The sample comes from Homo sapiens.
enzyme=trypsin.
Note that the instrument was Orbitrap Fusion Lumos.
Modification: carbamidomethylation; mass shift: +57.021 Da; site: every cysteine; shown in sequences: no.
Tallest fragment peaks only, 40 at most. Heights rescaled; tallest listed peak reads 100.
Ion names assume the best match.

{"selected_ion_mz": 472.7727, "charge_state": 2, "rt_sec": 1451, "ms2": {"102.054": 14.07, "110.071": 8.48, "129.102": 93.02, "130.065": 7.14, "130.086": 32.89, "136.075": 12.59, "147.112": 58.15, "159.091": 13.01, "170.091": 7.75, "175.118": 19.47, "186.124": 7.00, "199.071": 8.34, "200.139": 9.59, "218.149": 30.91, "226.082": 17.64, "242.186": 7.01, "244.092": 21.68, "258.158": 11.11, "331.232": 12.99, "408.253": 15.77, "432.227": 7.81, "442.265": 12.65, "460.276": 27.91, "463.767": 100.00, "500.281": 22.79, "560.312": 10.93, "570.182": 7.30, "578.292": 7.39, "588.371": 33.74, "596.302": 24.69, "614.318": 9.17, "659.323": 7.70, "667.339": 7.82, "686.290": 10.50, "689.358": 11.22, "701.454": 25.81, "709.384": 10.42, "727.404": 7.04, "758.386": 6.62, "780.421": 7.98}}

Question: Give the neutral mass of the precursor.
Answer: 943.531 Da, found by subtracting 1.00728 from the m/z and multiplying the difference by 2.

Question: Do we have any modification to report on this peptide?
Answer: No.

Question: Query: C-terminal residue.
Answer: Lysine [K].

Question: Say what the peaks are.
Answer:
m/z 147.112: y1 +K
m/z 218.149: y2 +A
m/z 331.232: y3 +I
m/z 460.276: y4 +E
m/z 588.371: y5 +K
m/z 701.454: y6 +L
m/z 408.253: y7^2 +N
m/z 244.092: b2 +EN
m/z 614.318: b5 +LKE
m/z 727.404: b6 +I
m/z 129.102: y1-H2O
m/z 130.086: y1-NH3
m/z 200.139: y2-H2O
m/z 442.265: y4-H2O
m/z 226.082: b2-H2O
m/z 596.302: b5-H2O
m/z 709.384: b6-H2O
m/z 780.421: b7-H2O
m/z 102.054: a1
m/z 463.767: precursor-H2O^2
m/z 242.186: int(LK)

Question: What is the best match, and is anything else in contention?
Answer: ENLKEIAK (very strong)

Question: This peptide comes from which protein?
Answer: Methylmalonate-semialdehyde/malonate-semialdehyde dehydrogenase [acylating], mitochondrial (ALDH6A1, Q02252), residues 114 to 121.

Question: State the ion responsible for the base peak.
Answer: The signal at m/z 463.767 is annotated precursor-H2O^2: the whole peptide after loss of water.

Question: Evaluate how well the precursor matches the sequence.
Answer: The mass error is -3.2 ppm, as the calculated m/z is 472.7742.